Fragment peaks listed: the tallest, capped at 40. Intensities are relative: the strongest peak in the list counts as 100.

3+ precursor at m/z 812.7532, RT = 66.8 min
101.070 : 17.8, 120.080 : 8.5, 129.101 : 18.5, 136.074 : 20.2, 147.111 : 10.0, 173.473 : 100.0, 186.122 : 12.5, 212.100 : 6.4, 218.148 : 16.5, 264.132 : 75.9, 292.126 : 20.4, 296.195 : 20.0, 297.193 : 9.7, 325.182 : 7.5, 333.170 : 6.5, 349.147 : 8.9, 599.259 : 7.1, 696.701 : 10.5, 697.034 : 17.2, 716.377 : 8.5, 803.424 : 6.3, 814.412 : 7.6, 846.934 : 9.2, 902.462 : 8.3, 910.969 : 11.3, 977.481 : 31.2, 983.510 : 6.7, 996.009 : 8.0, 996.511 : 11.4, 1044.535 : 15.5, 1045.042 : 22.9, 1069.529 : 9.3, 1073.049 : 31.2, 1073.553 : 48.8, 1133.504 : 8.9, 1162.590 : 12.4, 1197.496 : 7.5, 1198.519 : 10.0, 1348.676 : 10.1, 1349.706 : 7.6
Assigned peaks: y1 +K (147.111), y2 +A (218.148), y3 +D (333.170), y9 (977.481), y11 +GK (1162.590), y13 +SV (1348.676), y16^2 +SGL (803.424), y17^2 +S (846.934), y18^2 +Q (910.969), y20^2 +GL (996.009), y21^2 +P (1044.535), y22^2 +G (1073.049), b2 +(cam)-AY (292.126), b3 +G (349.147), b17^2 (814.412), y1-18 (129.101), y18-17^2 (902.462), a1 (101.070), a2 (264.132), int GK (186.122), int GPG (212.100), int GPGL (325.182), immonium F (120.080), immonium Y (136.074), y20^2 13C (996.511), y21^2 13C (1045.042), y22^2 13C (1073.553)
Candidate sequences:
  (cam)-AYGPGLQSSGLSVGKPAEFTVDAK - 0.60
Neutral mass: 2435.238 Da

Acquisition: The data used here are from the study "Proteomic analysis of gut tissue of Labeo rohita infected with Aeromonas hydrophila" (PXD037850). The sample under study is from Labeo rohita. Recorded for this sample: material: intestine tissue; treatment: vehicle (PBS injection); time: 48 hours post infection. Proteins were proteolysed with trypsin. The instrument was Orbitrap Fusion, and the fragmentation method was HCD.